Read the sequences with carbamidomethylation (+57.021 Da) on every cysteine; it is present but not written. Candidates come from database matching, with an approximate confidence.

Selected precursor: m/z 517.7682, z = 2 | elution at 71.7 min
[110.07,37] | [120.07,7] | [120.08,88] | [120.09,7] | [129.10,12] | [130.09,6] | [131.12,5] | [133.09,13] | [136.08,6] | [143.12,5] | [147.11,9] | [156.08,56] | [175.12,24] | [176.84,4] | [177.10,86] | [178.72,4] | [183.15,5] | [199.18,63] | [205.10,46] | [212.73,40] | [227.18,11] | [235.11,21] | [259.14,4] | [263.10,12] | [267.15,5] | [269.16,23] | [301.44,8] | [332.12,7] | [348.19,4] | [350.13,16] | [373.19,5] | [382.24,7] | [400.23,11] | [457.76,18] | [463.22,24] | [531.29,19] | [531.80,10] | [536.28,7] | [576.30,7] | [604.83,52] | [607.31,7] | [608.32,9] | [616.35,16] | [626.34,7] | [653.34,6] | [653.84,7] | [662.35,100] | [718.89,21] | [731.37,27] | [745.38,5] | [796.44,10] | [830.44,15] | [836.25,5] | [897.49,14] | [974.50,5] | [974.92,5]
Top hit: GFVDSFLIH
Reliability: near certain
PTMs: none
Explained intensity: 42%
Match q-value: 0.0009
Observed mass: 1033.522 Da
Cleavage: one end was not made by the enzyme
Peak identities: y1 +H at 156.08, y2 +I at 269.16, y3 +L at 382.24, y5 +SF at 616.35, y6 +D at 731.37, y7 +V at 830.44, b2 +GF at 205.10, a2 at 177.10, DSF-H2O internal at 332.12, DSF internal at 350.13, DSFL internal at 463.22, immonium H at 110.07, immonium F at 120.08

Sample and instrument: In terms of species, the sample is from Danio rerio. Sample details: material: gastrointestinal tract. Protease for the digest: trypsin. Acquisition: HCD on Q Exactive HF.